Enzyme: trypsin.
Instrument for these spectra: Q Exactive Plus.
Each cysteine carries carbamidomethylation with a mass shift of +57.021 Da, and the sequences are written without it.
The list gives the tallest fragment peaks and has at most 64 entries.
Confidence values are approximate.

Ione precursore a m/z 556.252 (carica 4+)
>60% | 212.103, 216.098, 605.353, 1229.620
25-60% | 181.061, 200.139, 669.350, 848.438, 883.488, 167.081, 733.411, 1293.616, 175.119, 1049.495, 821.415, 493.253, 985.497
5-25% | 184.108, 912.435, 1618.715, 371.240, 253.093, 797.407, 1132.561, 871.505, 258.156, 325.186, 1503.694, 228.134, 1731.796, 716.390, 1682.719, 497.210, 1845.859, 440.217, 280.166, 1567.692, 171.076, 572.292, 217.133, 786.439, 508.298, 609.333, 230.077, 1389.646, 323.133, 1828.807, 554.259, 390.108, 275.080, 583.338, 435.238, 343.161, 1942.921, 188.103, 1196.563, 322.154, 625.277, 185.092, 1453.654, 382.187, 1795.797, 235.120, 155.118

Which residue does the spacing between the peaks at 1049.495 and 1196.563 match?
Taking the difference yields 147.068, in agreement with phenylalanine (F), residue mass 147.068.

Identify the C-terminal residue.
Arginine, i.e. R.

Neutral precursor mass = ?
2220.979 Da, found by subtracting 1.00728 from the m/z and multiplying the difference by 4.

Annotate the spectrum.
y1 = 175.119 | a2 = 188.103 | b2 = 216.098 | y2-CH4SO = 258.156 | y2 = 322.154 | internal PNL = 325.186 | internal NLD = 343.161 | y3-CH4SO = 371.240 | internal PFH = 382.187 | internal DNC = 390.108 | y3 = 435.238 | internal PNLD = 440.217 | y4-CH4SO = 508.298 | internal PNLDN = 554.259 | y4 = 572.292 | y5-CH4SO = 605.353 | internal PFHDQ = 625.277 | y5 = 669.350 | y6-CH4SO = 733.411 | y6 = 797.407 | y7-CH4SO = 848.438 | y7 = 912.435 | y8-CH4SO = 985.497 | y8 = 1049.495 | y9-CH4SO = 1132.561 | y9 = 1196.563 | y10-CH4SO = 1229.620 | y10 = 1293.616 | y11-CH4SO = 1389.646 | y11 = 1453.654 | y12-CH4SO = 1503.694 | y12 = 1567.692 | y13-CH4SO = 1618.715 | y13 = 1682.719 | y14-CH4SO = 1731.796 | y14 = 1795.797

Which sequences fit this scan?
SQPNLDNCPFHDQPHLM[+15.9949]R (near certain)

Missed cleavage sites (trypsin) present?
Missed sites: 0.

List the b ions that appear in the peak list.
b2.

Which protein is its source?
Cystatin domain-containing protein (A0A8C0P7S5), residues 260 to 277; the same sequence is also encoded elsewhere (other genes: 1).

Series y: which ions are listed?
y1, y2, y3, y4, y5, y6, y7, y8, y9, y10, y11, y12, y13 and y14.